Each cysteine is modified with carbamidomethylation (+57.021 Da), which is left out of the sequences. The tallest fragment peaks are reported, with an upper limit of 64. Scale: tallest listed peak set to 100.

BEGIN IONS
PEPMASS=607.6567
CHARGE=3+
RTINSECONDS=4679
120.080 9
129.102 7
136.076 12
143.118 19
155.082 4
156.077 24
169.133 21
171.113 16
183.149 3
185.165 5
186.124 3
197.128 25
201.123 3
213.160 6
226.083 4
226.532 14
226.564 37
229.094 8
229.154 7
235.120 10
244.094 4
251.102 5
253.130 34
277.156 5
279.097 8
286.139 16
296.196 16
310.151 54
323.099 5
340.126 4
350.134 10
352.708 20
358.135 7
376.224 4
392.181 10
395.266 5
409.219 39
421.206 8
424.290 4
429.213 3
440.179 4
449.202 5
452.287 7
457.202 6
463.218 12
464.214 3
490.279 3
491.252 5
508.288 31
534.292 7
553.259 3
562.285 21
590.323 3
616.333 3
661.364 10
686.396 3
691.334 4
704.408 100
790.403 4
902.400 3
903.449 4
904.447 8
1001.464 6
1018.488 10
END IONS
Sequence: VADYLVENNVPVVVGPH
Confidence: 99%
Close rivals: none close
Modified residues: none; Formula: C83H129N21O25; Calculated mass: 1819.9468 Da; Explained intensity: 82%; Protein: Amidohydrolase (CBS1_09760, A0ABX5QU55); Location: 255-271; Species: Fervidobacterium changbaicum; Termini: one end was not made by the enzyme; Residues the ladder does not order: V1-A2, V6-E7, P11-V12
What each peak is:
Y immonium 136.076
a2 143.118
internal GP 155.082
y1 156.077
internal VP-CO 169.133
b2 171.113
internal LV-CO 185.165
internal VP 197.128
internal LV 213.160
internal EN-H2O 226.083
internal NN 229.094
y2-H2O 235.120
internal EN 244.094
internal DY-CO 251.102
y2 253.130
internal YL 277.156
internal DY 279.097
b3 286.139
internal VPV 296.196
y3 310.151
internal ENN-H2O 340.126
internal ADY 350.134
y7²⁺ 352.708
internal ENN 358.135
internal YLV 376.224
internal DYL 392.181
internal VPVV 395.266
y4 409.219
a4 421.206
b4 449.202
internal PVVVG 452.287
internal VENN 457.202
internal ADYL 463.218
internal DYLV 491.252
y5 508.288
a5 534.292
b5 562.285
y7 704.408
b7 790.403
b8 904.447
b9-NH3 1001.464
b9 1018.488

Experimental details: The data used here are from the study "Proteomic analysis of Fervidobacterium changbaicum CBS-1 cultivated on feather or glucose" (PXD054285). The sample was taken from Fervidobacterium changbaicum. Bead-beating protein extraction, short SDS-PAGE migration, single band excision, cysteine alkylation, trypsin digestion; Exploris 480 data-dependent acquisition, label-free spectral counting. For digestion, trypsin was used. The spectra were recorded on Orbitrap Exploris 480.